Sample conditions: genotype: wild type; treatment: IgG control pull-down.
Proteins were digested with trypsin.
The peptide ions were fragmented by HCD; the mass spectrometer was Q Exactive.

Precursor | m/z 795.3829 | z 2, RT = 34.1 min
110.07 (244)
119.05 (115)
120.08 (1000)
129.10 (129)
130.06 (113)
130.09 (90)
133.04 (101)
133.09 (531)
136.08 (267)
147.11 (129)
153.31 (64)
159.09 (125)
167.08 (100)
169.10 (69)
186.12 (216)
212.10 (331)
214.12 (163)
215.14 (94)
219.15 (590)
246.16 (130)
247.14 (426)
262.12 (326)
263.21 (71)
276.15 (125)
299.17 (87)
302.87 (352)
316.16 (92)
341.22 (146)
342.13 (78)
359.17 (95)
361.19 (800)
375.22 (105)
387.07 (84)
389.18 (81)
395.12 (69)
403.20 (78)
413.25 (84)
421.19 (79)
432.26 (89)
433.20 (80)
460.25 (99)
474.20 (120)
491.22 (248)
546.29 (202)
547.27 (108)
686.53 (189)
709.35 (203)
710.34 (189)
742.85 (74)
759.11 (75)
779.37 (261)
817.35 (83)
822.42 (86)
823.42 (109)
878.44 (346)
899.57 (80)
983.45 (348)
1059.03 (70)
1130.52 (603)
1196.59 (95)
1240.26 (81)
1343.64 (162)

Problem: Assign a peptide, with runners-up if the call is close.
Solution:
  VFNVFC(+57.02)LYGN(+0.98)VEK 85%

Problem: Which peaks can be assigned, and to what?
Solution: y1 147.11 | y2 276.15 | y3 375.22 | y5 547.27 | y6 710.34 | y7 823.42 | y8 983.45 | y9 1130.52 | y11 1343.64 | b2 247.14 | b3 361.19 | b4 460.25 | y1-H2O 129.10 | y1-NH3 130.09 | a2 219.15 | a4 432.26 | int. NV-CO 186.12 | int. NV 214.12 | int. FN 262.12 | int. FC(+57.02)L 421.19 | immonium F 120.08 | immonium C(cam) 133.04 | immonium Y 136.08

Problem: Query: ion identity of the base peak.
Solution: The peak at m/z 120.08 is assigned to immonium F, which represents the immonium ion of phenylalanine.

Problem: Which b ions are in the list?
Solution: b2, b3 and b4.